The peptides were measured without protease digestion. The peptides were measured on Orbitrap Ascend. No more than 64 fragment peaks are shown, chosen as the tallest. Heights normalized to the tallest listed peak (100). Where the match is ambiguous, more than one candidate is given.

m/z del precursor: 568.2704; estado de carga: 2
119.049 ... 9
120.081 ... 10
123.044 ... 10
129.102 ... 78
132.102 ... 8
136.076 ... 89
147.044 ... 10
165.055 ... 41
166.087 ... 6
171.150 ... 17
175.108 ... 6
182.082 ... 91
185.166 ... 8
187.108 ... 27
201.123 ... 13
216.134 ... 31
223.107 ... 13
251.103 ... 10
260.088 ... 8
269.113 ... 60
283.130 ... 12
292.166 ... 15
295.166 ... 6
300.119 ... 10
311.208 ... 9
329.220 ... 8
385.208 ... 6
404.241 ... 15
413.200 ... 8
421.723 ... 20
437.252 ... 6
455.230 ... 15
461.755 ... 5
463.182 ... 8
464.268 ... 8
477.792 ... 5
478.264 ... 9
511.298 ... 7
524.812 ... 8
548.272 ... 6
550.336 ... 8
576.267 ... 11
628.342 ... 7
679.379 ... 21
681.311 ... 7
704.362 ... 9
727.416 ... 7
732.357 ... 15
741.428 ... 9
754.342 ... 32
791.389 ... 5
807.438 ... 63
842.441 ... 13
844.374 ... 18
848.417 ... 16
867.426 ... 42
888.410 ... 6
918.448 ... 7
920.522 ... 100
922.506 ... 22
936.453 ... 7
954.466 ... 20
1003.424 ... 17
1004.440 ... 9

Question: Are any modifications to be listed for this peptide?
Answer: Negative.

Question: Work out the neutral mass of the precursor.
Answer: 1134.526 Da, the result of (m/z minus 1.00728) times 2.

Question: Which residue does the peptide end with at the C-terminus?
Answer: Y, tyrosine.

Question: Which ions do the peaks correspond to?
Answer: 136.076 imm Y; 182.082 y1; 251.103 y2-18; 269.113 y2; 292.166 b2; 300.119 PSD internal; 455.230 b3; 463.182 YPSD internal; 681.311 y6; 754.342 b6; 844.374 y7; 867.426 b7; 936.453 b8-18; 954.466 b8

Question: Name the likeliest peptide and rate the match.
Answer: YKYPSDISY
P(correct): 99%

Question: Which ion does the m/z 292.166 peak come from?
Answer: The peak at m/z 292.166 is assigned to b2, which represents the first 2 residues (YK), charge 1+.

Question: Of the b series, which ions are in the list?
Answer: b2, b3, b6, b7 and b8.

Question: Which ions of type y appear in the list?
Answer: y1, y2, y6 and y7.

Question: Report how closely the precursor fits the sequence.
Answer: That is an error of +2.6 ppm, since the calculated m/z is 568.2689.